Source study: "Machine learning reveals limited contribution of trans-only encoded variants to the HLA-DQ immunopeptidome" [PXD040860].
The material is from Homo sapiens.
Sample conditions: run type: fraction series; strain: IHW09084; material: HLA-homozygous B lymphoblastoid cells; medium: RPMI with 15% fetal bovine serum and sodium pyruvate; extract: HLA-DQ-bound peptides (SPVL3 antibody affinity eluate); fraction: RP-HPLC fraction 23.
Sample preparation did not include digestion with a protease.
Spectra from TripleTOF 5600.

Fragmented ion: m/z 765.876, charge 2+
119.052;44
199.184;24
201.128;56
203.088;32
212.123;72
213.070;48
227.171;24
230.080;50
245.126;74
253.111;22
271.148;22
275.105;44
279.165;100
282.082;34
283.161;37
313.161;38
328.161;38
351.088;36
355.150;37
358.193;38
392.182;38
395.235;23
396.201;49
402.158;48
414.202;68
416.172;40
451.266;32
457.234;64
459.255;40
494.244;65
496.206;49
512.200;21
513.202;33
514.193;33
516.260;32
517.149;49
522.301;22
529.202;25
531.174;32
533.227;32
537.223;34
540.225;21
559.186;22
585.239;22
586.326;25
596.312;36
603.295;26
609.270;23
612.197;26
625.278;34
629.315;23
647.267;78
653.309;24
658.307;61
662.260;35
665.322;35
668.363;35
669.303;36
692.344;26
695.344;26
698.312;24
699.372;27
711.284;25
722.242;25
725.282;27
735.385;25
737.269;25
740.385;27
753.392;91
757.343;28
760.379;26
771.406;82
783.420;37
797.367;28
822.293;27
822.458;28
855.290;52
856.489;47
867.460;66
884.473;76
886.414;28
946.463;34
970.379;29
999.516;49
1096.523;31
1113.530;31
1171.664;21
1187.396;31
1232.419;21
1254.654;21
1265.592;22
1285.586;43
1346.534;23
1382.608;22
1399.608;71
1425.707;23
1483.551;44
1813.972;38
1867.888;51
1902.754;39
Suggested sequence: TPNTPFLIDNDGNI (0.90)
Mods: none | Theoretical neutral mass: 1529.7362 Da | Bonds covered: 6 of 13 | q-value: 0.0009 | From protein: Calsyntenin-3 (CLSTN3, Q9BQT9) | Location: 187-200 | Neutral mass: 1529.737 Da | Residues whose order the peaks leave open: T1-T4, P5-F6, N10-G12, N13-I14
Explained peaks:
414.202 → b4
647.267 → y6
658.307 → b6
753.392 → b7-H2O
771.406 → b7
856.489 → a8
867.460 → b8-NH3
884.473 → b8
999.516 → b9
1096.523 → b10-NH3
1285.586 → b12
1382.608 → b13-NH3